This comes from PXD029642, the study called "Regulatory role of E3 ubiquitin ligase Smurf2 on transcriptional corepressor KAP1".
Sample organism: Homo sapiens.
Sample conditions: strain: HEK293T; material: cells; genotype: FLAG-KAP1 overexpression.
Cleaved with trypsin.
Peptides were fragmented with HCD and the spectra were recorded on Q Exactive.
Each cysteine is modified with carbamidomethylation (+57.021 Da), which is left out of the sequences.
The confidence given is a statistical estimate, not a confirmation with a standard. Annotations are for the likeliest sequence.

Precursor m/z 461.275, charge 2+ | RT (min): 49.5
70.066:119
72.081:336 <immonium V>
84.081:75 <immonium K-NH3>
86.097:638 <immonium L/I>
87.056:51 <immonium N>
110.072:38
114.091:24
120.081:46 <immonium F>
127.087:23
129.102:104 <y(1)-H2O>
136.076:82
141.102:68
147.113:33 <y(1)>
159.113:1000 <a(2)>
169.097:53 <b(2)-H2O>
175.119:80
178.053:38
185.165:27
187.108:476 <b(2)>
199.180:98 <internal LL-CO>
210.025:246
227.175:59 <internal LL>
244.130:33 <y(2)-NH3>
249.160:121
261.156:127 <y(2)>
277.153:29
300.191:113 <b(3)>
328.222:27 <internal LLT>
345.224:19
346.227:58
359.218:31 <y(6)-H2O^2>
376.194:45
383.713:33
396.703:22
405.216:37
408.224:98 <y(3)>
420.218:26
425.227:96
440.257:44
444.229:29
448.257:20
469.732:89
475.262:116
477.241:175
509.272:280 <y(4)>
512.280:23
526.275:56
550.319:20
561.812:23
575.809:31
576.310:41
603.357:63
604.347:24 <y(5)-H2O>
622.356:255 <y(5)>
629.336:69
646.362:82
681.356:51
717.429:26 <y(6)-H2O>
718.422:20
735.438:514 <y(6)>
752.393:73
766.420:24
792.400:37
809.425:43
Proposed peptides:
1) SVLLTFNK - 99%
Share of listed intensity explained: 66%
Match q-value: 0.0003
Neutral mass: 920.535 Da